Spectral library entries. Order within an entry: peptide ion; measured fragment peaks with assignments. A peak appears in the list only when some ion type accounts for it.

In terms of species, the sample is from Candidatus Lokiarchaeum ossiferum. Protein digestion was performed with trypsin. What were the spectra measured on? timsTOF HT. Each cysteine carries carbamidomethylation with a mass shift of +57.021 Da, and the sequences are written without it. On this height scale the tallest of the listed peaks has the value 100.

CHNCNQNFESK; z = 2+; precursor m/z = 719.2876
234.147 18 y2+
298.097 19 b2+
363.184 14 y3+
412.140 14 b3+
464.661 8 b7++
538.194 15 b8++
639.267 10 y10++
710.288 88 prec-H2O++
710.779 100 prec-NH3++
928.303 25 b7+
1140.480 20 y9+
Reliability: 99%

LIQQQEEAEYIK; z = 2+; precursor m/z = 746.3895
260.193 18 y2+
423.265 18 y3+
505.251 10 y8++
552.307 30 y4+
569.276 9 y9++
623.345 19 y5+
624.299 72 y10-H2O++
624.794 100 y10-NH3++
633.304 95 y10++
737.381 10 prec-H2O++
752.377 59 y6+
881.425 63 y7+
1009.486 57 y8+
1120.509 11 y9-NH3+
1137.541 85 y9+
1265.615 38 y10+
Reliability: 99%